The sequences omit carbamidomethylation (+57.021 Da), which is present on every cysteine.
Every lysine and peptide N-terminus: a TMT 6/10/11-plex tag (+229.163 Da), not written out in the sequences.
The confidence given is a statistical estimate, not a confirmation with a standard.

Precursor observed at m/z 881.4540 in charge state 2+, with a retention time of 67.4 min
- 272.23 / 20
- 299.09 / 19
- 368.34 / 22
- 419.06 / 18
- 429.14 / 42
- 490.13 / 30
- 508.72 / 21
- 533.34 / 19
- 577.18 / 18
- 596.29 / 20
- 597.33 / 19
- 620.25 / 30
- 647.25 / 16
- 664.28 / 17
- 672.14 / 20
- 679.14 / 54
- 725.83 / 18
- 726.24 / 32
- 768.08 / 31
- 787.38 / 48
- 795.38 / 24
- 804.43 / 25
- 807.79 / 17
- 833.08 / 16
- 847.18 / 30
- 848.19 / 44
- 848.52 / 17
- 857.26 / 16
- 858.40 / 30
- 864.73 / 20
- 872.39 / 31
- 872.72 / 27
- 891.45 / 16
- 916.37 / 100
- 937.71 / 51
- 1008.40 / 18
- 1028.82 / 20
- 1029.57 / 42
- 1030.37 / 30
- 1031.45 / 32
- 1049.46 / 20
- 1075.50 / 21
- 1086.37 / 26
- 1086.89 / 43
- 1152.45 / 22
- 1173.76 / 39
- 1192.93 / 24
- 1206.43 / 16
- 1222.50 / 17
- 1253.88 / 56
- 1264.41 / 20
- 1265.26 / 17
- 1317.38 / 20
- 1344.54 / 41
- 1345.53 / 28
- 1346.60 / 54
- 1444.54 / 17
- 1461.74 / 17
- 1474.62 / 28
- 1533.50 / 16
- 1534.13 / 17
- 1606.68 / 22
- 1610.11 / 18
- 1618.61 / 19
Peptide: AQQMVEILSDENR, probability 99%
Modifications: only the fixed ones | Molecular formula: C70[13C]4H125N20[15N]O26S | Monoisotopic mass: 1760.8930 Da | Mass error: +0.3 ppm | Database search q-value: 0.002 | Neutral mass: 1760.893 Da
Peak labels: b_2 = 429.14; y_4 = 533.34; y_5 = 620.25; b_5 = 787.38; p-H2O++ = 872.39; b_6 = 916.37; b_7 = 1029.57; b_7 iso1 = 1030.37; b_10 = 1344.54; b_10 iso1 = 1345.53; y_12-NH3 = 1444.54; y_12 = 1461.74

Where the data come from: Species in the dataset: Homo sapiens and Bos taurus. Sample conditions: strain: HEK293T; material: cultured cells; extract: tryptic peptides, high-pH reversed-phase fraction; fraction: 8. Digestion of the proteins employed trypsin. Instrument used: Orbitrap Fusion Lumos. Fragmentation used: CID. The fragment scans are low resolution (about ±0.5 m/z).